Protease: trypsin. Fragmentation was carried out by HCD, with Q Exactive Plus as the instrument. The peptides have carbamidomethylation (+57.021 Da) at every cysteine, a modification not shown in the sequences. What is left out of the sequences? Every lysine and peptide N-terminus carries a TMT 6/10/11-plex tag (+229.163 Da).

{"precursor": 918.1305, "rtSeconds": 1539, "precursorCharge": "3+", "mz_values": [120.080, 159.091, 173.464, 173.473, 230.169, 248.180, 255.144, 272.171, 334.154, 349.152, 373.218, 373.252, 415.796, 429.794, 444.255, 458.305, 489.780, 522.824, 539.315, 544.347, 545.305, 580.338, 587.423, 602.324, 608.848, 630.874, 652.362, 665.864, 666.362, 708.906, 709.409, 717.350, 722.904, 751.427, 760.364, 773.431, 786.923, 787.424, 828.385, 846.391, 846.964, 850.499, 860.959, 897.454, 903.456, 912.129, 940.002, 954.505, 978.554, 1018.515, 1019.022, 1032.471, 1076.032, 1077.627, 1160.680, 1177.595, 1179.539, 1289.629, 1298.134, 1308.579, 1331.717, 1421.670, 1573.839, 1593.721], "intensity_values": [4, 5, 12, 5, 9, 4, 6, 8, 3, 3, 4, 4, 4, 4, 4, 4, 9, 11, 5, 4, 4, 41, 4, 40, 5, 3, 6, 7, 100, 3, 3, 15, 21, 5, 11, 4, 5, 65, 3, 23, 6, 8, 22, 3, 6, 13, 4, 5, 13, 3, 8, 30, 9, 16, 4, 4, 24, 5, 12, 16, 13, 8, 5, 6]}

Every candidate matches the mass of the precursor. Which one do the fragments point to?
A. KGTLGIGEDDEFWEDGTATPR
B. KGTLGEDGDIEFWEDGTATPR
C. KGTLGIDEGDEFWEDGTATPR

Choose B, KGTLGEDGDIEFWEDGTATPR.

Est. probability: 99%
What each peak is: y2 272.171 | y3 373.218 | y4 444.255 | y5 545.305 | y6 602.324 | y7 717.350 | y8 846.391 | y9 1032.471 | y10 1179.539 | y11 1308.579 | y12 1421.670 | y14 1593.721 | b1 587.423 | b3^2 373.252 | b4^2 429.794 | b5^2 458.305 | b6^2 522.824 | b7^2 580.338 | b8^2 608.848 | b9 1331.717 | b9^2 666.362 | b10^2 722.904 | b11 1573.839 | b11^2 787.424 | b12^2 860.959 | b14^2 1018.515 | b15^2 1076.032 | b20^2 1289.629 | y2-NH3 255.144 | y8-H2O 828.385 | p-H2O^3 912.129 | internal-FW 334.154 | imm(F) 120.080 | imm(W) 159.091 | tag ion 230.169 | b14^2 iso1 1019.022
Likely also present: VDAHVVQVPLSNCGL (2+, m/z 918.99): y3 349.152 | b4 652.362 | b5 751.427 | y7 760.364 | b6 850.499 | b7 978.554 | b8 1077.627